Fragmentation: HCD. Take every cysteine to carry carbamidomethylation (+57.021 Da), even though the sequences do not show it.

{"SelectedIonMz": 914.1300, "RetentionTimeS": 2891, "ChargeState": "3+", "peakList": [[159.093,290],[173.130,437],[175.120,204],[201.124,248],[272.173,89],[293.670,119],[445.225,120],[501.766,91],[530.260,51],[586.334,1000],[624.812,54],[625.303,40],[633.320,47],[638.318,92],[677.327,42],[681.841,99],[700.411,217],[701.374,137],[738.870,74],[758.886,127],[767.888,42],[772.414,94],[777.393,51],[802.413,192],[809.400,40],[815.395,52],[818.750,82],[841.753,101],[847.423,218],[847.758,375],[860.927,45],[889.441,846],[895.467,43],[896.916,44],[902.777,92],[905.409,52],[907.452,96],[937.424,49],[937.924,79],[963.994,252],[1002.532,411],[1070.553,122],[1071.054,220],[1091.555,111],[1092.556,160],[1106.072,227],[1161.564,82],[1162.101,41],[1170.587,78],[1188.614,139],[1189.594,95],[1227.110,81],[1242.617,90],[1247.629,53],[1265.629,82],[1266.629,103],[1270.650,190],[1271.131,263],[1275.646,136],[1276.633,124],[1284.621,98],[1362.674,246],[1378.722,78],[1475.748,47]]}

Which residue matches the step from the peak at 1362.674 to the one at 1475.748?
The gap comes to 113.074. The residue that fits is leucine or isoleucine (L/I), residue mass 113.084.

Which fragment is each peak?
159.093 → immonium W
173.130 → a2
175.120 → y1
201.124 → b2
293.670 → y5^2+
445.225 → y8^2+
501.766 → y9^2+
530.260 → b5
586.334 → y5
624.812 → b12-NH3^2+
633.320 → b12^2+
638.318 → y11^2+
681.841 → y12^2+
701.374 → y6
767.888 → b15-H2O^2+
802.413 → y7
847.423 → y23^3+
847.758 → y23^3+ 13C
860.927 → b16-H2O^2+
889.441 → y8
895.467 → y16^2+
963.994 → y17^2+
1002.532 → y9
1070.553 → y19^2+
1071.054 → y19^2+ 13C
1106.072 → y20^2+
1170.587 → y10-H2O
1188.614 → y10
1227.110 → y22^2+
1247.629 → b12-H2O
1265.629 → b12
1266.629 → b12 13C
1270.650 → y23^2+
1275.646 → y11
1362.674 → y12
1378.722 → b13
1475.748 → y13

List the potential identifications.
SISNQANVHQSVISSWLSTDPAKDR
P(correct): 99%